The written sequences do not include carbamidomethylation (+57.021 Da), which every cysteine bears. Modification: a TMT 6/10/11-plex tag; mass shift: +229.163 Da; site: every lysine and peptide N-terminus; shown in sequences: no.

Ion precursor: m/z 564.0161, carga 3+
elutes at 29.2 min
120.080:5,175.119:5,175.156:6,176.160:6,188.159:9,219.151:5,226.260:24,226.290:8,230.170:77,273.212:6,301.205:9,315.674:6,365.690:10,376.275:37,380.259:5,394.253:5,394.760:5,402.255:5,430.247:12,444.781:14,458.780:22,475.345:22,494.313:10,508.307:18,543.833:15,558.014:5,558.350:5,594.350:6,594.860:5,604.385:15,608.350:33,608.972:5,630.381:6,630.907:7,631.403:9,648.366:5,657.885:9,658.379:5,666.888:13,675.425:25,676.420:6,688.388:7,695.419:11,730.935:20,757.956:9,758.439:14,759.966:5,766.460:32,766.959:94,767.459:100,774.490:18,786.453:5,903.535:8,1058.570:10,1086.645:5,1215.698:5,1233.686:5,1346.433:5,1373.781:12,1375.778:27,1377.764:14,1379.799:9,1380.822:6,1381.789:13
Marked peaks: y1+ = 376.275, y2+ = 475.345, y3+ = 604.385, y4+ = 675.425, y5+ = 774.490, y6+ = 903.535, y7++ = 630.907, y8++ = 695.419, b1+ = 301.205, b2+ = 430.247, b3++ = 394.253, b4++ = 458.780, b5++ = 508.307, b6+ = 1086.645, b6++ = 543.833, b7+ = 1215.698, b7++ = 608.350, b8++ = 657.885, a1+ = 273.212, a2+ = 402.255, precursor-H2O+++ = 558.014, precursor-NH3+++ = 558.350, tag ion = 230.170, y7++ isotope = 631.403
Potential peptides: {"AEKEVAEVK": "confident"}
Modifications: only the fixed ones | Precursor mass error: -1.0 ppm | Explained intensity: 41% | Bonds covered: 8 of 8 | Protein: Mitochondrial proton/calcium exchanger protein (LETM1, O95202) | Measured neutral mass: 1689.026 Da

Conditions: Source organism: Homo sapiens. The sample: strain: SaOS-2; material: osteosarcoma cells; tmt mix: MST4 overexpression and empty vector control, three replicates each. Enzyme: trypsin. Instrument: Orbitrap Fusion; fragmentation: HCD.